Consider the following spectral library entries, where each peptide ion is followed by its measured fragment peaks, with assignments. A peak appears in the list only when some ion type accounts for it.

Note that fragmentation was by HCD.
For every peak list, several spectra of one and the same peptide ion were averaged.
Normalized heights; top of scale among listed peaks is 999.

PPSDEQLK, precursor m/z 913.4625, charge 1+
70.066:999 <Imm-P>, 84.045:95 <Imm-E-H2O>, 84.081:382 <Imm-K-NH3>, 86.097:348 <Imm-L/I>, 101.071:101 <Imm-Q>,
129.102:329 <y1-H2O>, 147.113:241 <y1>, 195.113:92 <b2>, 260.196:57 <y2>, 282.108:107 <int PSD-H2O>,
282.143:56 <b3>, 300.119:370 <int PSD>, 397.171:308 <b4>, 429.161:107 <int PSDE>, 498.216:89 <a5>,
526.211:60 <b5>, 557.220:90 <int PSDEQ>
ID confidence: 0.99

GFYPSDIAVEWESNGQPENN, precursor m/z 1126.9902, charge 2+
247.103:76 <y2>, 341.144:70 <int PEN>, 368.160:46 <b3>, 456.172:82 <y4-NH3>, 473.198:999 <y4>,
583.307:47 <int PSDIAV>, 658.276:58 <y6>, 772.323:23 <y7>, 780.353:128 <b7>, 851.395:122 <b8>,
859.355:127 <y8>, 932.443:57 <b9-H2O>, 950.459:420 <b9>, 988.396:125 <y9>, 1079.505:215 <b10>,
1157.446:24 <y10-NH3>, 1174.471:227 <y10>, 1265.586:105 <b11>, 1266.573:78 <b11 iso1>, 1286.487:74 <y11-NH3>,
1303.517:350 <y11>, 1394.635:84 <b12>, 1395.629:85 <b12 iso1>, 1402.594:65 <y12>, 1473.620:114 <y13>,
1595.714:22 <b14>, 1762.770:41 <b16-H2O>, 1763.774:92 <b16-NH3>, 1764.758:117 <b16-NH3 iso1>, 1780.768:318 <b16>,
1781.783:441 <b16 iso1>, 1885.822:45 <y17>, 1886.834:71 <y17 iso1>
ID confidence: 0.99